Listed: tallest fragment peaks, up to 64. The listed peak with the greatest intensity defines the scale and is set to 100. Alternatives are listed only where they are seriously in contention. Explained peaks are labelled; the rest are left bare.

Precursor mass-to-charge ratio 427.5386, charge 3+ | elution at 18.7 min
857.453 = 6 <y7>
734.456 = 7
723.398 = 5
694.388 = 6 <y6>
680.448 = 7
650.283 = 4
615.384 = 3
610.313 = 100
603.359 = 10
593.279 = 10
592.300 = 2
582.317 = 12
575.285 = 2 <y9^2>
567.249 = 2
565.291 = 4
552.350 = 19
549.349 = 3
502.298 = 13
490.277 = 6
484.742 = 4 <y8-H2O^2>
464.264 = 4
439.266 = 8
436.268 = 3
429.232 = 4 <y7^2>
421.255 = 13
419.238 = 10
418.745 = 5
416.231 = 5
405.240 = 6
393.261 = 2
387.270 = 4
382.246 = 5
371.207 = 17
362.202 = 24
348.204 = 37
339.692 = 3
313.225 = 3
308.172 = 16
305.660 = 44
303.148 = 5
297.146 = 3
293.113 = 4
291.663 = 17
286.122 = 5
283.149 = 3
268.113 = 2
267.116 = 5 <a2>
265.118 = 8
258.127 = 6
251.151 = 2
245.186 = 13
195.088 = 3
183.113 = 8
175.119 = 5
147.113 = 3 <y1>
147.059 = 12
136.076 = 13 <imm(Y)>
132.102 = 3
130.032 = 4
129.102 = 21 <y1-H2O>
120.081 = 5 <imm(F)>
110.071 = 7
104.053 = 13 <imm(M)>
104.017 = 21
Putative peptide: MYEYTFKNGK, probable
Mods: none
Formula: C59H85N13O17S
Monoisotopic mass: 1279.5907 Da
Precursor mass error: +2.5 ppm
Intensity explained: 13%
Cleavages seen: 4 of 9
Observed mass: 1279.594 Da
Likely co-fragmented peptide: AGHTEATIDLVR (3+), giving 175.119: y1, 387.270: y3, 502.298: y4, 567.249: b6, 615.384: y5

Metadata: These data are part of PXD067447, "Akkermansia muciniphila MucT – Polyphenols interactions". Species sampled: Akkermansia muciniphila ATCC BAA-835. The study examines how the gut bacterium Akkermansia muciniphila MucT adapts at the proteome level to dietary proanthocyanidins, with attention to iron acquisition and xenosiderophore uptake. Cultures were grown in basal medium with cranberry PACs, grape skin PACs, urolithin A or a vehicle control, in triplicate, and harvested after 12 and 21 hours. Sample conditions: strain: MucT (ATCC BAA-835); material: cells; medium: basal medium; treatment: vehicle control; time: 12 h. Digestion of the proteins employed trypsin. Tandem mass spectra were obtained on Orbitrap Exploris 480 by means of HCD fragmentation.